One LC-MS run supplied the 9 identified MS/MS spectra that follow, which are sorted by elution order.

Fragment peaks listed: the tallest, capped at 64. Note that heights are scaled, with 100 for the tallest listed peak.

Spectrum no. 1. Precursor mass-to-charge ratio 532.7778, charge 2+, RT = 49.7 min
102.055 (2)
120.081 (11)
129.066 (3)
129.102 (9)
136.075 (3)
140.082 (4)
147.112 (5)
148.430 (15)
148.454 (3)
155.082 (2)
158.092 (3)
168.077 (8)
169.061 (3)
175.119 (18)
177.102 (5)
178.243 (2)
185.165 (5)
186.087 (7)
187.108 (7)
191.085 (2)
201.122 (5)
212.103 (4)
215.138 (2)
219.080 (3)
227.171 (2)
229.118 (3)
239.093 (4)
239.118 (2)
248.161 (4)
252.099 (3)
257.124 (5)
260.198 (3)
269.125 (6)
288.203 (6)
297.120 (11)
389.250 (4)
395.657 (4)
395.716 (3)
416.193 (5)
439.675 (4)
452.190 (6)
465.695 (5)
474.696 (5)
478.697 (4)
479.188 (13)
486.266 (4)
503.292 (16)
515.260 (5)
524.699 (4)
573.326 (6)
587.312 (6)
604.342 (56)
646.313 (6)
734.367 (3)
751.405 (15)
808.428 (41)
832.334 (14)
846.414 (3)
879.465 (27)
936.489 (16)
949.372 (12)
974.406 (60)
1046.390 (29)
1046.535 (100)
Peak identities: {"immonium F": 120.081, "internal-GA": 129.066, "a2": 158.092, "b2-H2O": 168.077, "b2-NH3": 169.061, "y1": 175.119, "b2": 186.087, "internal-TI": 215.138, "b3": 257.124, "y2": 288.203, "b4-NH3": 297.120, "y3": 389.250, "y7-H2O 2+": 395.716, "y4-NH3": 486.266, "y4": 503.292, "y5-NH3": 587.312, "y5": 604.342, "y6": 751.405, "y7": 808.428, "y8": 879.465, "y9": 936.489}
Call: QGAGFTNTIR
Posterior probability: 99%

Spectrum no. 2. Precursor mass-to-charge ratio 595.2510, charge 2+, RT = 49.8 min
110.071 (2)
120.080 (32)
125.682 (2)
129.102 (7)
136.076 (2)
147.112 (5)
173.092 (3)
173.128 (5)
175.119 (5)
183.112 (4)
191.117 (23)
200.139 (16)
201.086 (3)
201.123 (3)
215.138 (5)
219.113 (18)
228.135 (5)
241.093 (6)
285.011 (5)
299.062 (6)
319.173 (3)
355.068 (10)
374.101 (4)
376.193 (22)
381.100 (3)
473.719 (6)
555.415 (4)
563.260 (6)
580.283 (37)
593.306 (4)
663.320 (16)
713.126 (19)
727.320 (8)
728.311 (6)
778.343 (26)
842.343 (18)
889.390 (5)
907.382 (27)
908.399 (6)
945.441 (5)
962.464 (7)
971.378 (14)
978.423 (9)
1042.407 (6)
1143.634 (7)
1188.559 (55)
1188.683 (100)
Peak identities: {"immonium F": 120.080, "y1": 175.119, "a2": 191.117, "b2": 219.113, "y3": 319.173, "y4": 376.193, "y6-NH3": 563.260, "y6": 580.283, "y7-CH4SO": 663.320, "y7": 727.320, "y8-CH4SO": 778.343, "y8": 842.343, "y9": 971.378, "y10-CH4SO": 978.423}
Call: FAEDM(ox)GFGGSR
Posterior probability: 99%

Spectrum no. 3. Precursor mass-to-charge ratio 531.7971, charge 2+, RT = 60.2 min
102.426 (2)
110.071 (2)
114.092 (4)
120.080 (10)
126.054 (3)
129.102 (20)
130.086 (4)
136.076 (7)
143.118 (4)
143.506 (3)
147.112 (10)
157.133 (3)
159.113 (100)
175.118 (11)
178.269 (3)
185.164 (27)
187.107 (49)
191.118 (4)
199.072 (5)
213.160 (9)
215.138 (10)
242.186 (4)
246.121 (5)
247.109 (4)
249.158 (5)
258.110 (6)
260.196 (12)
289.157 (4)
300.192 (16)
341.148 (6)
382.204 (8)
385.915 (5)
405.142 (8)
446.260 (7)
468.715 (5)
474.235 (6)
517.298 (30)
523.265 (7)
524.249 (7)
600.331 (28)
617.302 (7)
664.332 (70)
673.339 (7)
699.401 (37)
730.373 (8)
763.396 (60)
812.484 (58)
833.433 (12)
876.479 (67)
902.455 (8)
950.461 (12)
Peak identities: {"y1-H2O": 129.102, "y1-NH3": 130.086, "y1": 147.112, "a2": 159.113, "internal-VL-CO": 185.164, "b2": 187.107, "internal-VL": 213.160, "y2-H2O": 242.186, "internal-VM(ox)": 247.109, "internal-AGE": 258.110, "y2": 260.196, "b3": 300.192, "y7 2+": 382.204, "internal-M(ox)AGE": 405.142, "y4": 446.260, "y5": 517.298, "y6-CH4SO": 600.331, "y6": 664.332, "y7-CH4SO": 699.401, "y7": 763.396, "y8-CH4SO": 812.484, "y8": 876.479}
Call: SVLVM(ox)AGELK
Posterior probability: 99%

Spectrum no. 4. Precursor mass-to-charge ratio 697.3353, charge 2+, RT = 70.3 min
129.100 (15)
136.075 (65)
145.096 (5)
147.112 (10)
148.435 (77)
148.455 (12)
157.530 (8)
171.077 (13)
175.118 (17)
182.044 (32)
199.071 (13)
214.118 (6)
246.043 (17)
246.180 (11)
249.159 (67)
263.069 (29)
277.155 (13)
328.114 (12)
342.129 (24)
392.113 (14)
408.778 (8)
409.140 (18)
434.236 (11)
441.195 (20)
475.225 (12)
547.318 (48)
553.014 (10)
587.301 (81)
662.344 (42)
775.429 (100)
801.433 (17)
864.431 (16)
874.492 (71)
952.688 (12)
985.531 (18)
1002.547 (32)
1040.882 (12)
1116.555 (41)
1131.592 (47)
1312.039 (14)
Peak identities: {"y1": 175.118, "b2-CH4SO": 199.071, "b2": 263.069, "b3-CH4SO": 328.114, "b3": 392.113, "y4": 434.236, "y5": 547.318, "y6": 662.344, "y7": 775.429, "y8": 874.492, "y9-NH3": 985.531, "y9": 1002.547, "y10": 1131.592}
Call: DM(ox)EQVLDLSATR
Posterior probability: 99%

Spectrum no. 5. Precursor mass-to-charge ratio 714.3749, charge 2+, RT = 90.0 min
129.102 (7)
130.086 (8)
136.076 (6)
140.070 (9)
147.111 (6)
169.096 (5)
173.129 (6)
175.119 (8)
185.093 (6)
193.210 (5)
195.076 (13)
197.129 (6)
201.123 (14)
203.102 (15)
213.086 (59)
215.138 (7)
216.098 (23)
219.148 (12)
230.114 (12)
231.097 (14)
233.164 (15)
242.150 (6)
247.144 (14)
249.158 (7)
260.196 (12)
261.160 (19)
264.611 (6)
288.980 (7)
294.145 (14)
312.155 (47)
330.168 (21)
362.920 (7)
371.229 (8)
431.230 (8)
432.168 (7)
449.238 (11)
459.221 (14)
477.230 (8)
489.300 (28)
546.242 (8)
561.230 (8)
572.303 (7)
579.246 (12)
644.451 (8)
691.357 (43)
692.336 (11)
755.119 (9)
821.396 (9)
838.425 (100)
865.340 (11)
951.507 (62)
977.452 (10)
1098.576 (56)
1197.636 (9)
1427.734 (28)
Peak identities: {"y1-H2O": 129.102, "y1-NH3": 130.086, "y1": 147.111, "internal-TV-CO": 173.129, "internal-TV": 201.123, "a2": 203.102, "b2-H2O": 213.086, "internal-VF-CO": 219.148, "internal-TQ": 230.114, "b2": 231.097, "internal-FL-CO": 233.164, "internal-QI": 242.150, "internal-VF": 247.144, "y2": 260.196, "internal-FL": 261.160, "b3-H2O": 312.155, "b3": 330.168, "y3-NH3": 371.229, "internal-SDTQ": 432.168, "a4": 449.238, "b4-H2O": 459.221, "b4": 477.230, "y4": 489.300, "b5-H2O": 572.303, "y6": 691.357, "y7-NH3": 821.396, "y7": 838.425, "y8": 951.507, "y9": 1098.576, "y10": 1197.636, "precursor": 1427.734}
Call: ETVFLFSDTQIK
Posterior probability: 99%

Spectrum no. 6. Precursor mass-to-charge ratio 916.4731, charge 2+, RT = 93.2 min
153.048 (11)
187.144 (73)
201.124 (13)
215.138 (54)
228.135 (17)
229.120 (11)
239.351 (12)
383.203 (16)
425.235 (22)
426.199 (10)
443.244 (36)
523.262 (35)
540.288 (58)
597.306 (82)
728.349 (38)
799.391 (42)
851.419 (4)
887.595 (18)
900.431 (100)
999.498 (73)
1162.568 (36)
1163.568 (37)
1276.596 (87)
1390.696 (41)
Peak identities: {"a2": 187.144, "internal-VT": 201.124, "b2": 215.138, "internal-IN": 228.135, "internal-ID": 229.120, "b4-H2O": 425.235, "b4": 443.244, "y6-NH3": 523.262, "y6": 540.288, "y7": 597.306, "y12": 1162.568, "y12 iso1": 1163.568, "y13": 1276.596}
Call: TIIDINFVTAM(ox)GPPGGGR
Posterior probability: 90%

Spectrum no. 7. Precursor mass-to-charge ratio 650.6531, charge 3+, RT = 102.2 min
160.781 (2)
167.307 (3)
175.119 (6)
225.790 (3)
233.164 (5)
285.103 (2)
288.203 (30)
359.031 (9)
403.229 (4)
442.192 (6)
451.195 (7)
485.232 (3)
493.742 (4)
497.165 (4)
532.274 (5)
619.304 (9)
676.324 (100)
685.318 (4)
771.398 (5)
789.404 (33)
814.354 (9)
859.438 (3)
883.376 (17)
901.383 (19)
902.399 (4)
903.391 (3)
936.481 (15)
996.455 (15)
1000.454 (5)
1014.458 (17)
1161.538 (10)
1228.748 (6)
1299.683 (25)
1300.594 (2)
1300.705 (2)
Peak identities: {"y1": 175.119, "internal-M(ox)H": 285.103, "y2": 288.203, "y3": 403.229, "b7-H2O 2+": 442.192, "b7 2+": 451.195, "y4": 532.274, "y5": 619.304, "y6": 676.324, "b5": 685.318, "y7-H2O": 771.398, "y7": 789.404, "b6": 814.354, "b7-H2O": 883.376, "b7": 901.383, "y8": 936.481, "b8-H2O": 996.455, "b8": 1014.458, "b9": 1161.538}
Call: TWM(ox)HLESIFIGSEDIR
Posterior probability: 95%

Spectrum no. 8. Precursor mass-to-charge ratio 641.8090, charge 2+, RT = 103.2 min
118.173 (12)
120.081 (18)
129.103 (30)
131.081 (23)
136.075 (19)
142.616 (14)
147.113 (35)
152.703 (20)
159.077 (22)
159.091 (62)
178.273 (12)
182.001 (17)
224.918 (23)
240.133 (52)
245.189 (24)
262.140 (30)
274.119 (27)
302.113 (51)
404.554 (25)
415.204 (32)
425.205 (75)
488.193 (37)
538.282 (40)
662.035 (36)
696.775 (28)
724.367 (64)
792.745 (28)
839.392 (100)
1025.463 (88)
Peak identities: {"y1-H2O": 129.103, "a2": 131.081, "immonium Y": 136.075, "y1": 147.113, "b2": 159.077, "immonium W": 159.091, "b3-H2O": 240.133, "y2": 262.140, "internal-WD-CO": 274.119, "internal-WD": 302.113, "y3": 425.205, "internal-WDW": 488.193, "y4": 538.282, "y5": 724.367, "y6": 839.392, "y7": 1025.463}
Call: GTVWDWIYDK
Posterior probability: 99%

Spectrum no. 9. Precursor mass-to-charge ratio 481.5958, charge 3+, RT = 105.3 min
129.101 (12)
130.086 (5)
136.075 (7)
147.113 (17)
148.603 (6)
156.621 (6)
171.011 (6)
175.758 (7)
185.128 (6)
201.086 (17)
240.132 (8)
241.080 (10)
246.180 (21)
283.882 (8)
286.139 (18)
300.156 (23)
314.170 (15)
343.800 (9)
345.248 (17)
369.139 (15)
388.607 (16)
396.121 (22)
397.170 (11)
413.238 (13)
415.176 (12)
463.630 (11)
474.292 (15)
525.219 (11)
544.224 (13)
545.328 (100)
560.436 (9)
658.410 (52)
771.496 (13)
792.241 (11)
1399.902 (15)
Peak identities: {"y1-H2O": 129.101, "y1-NH3": 130.086, "y1": 147.113, "internal-LA": 185.128, "internal-AE": 201.086, "y2": 246.180, "b3": 286.139, "internal-GLE": 300.156, "internal-LAE": 314.170, "y3": 345.248, "b4-H2O": 397.170, "internal-LAEV": 413.238, "b4": 415.176, "y4": 474.292, "b5": 544.224, "y5": 545.328, "y6": 658.410, "y7": 771.496}
Call: DGLEEQLLAEVVK
Posterior probability: 99%

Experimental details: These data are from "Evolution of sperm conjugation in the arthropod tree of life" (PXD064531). Conditions of this sample: organism: Lepyronia quadrangularis; material: spermatostyles (pooled from several males); extract: SDS-PAGE gel slice, in-gel tryptic digest; fraction: gel slice 1. The digest was prepared with trypsin. MS/MS acquired on Orbitrap Fusion Lumos.